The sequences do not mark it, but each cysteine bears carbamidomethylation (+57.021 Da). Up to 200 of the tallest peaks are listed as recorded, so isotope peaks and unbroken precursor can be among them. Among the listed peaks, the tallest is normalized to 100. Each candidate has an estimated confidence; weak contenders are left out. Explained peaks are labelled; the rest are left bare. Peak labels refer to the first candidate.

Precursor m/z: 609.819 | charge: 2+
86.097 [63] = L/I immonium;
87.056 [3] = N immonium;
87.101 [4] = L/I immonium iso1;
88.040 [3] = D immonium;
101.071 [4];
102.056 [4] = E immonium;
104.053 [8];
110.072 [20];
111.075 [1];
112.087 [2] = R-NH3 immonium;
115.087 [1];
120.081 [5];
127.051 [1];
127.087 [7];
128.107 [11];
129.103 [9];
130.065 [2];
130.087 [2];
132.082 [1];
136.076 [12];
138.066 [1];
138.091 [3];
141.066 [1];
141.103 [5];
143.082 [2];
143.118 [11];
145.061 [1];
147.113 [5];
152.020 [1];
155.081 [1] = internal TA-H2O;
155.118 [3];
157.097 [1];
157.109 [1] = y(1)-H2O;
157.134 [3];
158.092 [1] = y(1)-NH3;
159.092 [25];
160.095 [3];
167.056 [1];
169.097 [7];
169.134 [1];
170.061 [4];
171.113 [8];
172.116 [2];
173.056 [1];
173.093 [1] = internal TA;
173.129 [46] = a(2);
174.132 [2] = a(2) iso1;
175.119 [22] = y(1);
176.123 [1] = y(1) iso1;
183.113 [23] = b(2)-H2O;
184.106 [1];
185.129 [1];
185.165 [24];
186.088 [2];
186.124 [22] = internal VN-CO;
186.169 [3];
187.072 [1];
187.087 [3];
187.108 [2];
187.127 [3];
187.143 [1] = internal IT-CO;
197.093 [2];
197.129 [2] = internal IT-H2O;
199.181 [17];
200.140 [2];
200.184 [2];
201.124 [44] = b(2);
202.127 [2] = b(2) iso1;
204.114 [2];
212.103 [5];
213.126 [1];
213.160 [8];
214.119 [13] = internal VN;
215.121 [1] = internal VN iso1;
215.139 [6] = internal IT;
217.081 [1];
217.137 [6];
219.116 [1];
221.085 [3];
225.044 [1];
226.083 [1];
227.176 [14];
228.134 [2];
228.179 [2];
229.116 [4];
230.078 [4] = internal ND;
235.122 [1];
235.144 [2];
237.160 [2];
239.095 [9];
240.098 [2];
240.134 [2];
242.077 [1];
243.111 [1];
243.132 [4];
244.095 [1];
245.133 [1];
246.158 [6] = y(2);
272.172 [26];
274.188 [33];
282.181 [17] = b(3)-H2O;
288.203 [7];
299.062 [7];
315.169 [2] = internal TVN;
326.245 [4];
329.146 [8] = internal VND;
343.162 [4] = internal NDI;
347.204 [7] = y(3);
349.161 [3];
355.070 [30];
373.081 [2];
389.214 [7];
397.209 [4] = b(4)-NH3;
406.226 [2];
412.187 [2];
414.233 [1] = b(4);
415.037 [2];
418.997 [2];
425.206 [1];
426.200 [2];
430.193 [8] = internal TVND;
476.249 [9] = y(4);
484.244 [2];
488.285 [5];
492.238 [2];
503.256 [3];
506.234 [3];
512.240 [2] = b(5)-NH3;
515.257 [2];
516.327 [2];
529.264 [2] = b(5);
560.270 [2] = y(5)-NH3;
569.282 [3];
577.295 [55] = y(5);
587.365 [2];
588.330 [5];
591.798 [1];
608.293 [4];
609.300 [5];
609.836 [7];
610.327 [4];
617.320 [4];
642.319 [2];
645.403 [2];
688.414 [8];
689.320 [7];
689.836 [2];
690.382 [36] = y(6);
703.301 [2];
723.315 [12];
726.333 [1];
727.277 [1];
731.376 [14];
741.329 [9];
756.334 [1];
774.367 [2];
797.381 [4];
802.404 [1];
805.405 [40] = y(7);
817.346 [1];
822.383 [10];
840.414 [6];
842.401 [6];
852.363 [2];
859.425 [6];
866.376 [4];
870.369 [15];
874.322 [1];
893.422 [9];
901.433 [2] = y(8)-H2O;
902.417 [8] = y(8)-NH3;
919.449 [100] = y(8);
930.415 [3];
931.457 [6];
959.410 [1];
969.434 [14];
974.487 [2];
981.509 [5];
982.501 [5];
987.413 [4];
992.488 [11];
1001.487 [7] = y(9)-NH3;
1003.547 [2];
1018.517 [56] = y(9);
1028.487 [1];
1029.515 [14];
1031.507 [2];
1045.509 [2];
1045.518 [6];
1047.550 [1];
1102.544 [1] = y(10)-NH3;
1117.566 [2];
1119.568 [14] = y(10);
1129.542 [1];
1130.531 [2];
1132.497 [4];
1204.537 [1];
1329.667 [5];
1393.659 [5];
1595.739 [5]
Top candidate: VTVNDITETAR
Assignment confidence: 99%
Bonds covered: 10 of 10
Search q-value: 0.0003
Measured neutral mass: 1217.623 Da
Order not fixed by the main ion series: none

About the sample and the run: Source species: Enterobacter cloacae. Proteolysis: trypsin. Instrument | Q Exactive Plus. Fragment m/z values are singly charged equivalents where a charge could be assigned, and as recorded otherwise.